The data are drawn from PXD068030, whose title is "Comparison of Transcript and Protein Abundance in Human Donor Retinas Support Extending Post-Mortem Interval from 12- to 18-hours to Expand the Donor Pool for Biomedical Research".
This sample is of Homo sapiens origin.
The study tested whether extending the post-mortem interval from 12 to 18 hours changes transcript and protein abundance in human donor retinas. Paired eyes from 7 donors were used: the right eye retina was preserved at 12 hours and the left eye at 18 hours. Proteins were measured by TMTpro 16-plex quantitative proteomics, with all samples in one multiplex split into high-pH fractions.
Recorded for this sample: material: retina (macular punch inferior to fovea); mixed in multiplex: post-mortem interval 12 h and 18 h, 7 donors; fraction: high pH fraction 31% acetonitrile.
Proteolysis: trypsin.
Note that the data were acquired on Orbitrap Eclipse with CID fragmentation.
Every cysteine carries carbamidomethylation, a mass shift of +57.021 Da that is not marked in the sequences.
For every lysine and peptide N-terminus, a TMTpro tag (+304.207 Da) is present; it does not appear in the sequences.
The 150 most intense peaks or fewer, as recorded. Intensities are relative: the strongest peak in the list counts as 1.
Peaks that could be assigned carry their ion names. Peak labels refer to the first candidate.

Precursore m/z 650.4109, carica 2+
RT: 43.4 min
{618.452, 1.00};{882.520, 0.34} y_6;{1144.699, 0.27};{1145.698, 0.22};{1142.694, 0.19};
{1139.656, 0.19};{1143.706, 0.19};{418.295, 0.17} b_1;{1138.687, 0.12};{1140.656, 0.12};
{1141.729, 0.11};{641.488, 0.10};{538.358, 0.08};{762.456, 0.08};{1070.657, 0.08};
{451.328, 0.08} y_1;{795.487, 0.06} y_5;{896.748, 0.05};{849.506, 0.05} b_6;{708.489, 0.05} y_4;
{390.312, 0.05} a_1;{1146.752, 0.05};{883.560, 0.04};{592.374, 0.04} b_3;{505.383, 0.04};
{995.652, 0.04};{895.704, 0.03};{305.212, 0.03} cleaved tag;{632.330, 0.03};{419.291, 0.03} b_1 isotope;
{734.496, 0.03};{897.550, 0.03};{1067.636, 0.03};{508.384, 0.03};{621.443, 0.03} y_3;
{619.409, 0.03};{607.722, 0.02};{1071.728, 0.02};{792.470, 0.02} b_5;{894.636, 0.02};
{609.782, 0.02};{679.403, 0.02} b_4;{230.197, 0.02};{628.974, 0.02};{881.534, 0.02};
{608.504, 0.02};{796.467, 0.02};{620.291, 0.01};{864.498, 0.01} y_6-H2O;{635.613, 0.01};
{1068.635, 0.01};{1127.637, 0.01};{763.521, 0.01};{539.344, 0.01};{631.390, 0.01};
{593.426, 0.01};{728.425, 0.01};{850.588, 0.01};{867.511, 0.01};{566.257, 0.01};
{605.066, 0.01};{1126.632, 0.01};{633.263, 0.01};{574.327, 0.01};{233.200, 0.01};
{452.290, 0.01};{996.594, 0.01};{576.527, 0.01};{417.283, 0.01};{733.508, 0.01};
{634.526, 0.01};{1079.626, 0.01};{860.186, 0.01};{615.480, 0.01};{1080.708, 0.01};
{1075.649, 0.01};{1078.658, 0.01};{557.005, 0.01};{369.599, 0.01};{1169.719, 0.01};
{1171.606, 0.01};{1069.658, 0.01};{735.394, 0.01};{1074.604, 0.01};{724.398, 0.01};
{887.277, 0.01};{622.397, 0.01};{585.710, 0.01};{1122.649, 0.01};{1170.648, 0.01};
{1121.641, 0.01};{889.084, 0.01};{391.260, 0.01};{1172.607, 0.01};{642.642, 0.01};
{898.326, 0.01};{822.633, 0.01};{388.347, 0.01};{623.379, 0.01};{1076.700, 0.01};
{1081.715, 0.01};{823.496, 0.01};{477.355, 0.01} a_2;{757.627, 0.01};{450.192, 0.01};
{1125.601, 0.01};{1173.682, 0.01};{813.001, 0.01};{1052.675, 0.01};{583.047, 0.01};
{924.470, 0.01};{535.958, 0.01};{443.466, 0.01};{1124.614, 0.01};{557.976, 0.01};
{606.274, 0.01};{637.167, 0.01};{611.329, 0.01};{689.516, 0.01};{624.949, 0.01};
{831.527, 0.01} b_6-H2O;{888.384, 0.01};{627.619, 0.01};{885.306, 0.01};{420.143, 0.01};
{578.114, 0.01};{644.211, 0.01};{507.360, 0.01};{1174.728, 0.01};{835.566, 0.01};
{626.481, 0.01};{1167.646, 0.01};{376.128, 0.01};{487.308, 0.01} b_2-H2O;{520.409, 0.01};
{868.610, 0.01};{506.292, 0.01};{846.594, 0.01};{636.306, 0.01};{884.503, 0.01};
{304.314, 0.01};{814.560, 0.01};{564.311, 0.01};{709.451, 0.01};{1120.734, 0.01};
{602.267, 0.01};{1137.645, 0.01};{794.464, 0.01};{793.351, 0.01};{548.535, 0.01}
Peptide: ISSSLGK - 0.85; LSSSLGK - 0.15
PTMs: only the fixed ones
Calculated mass: 1298.8055 Da
Mass error: +1.3 ppm
Backbone bonds with an ion: 6 of 6
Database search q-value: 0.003
Measured neutral mass: 1298.807 Da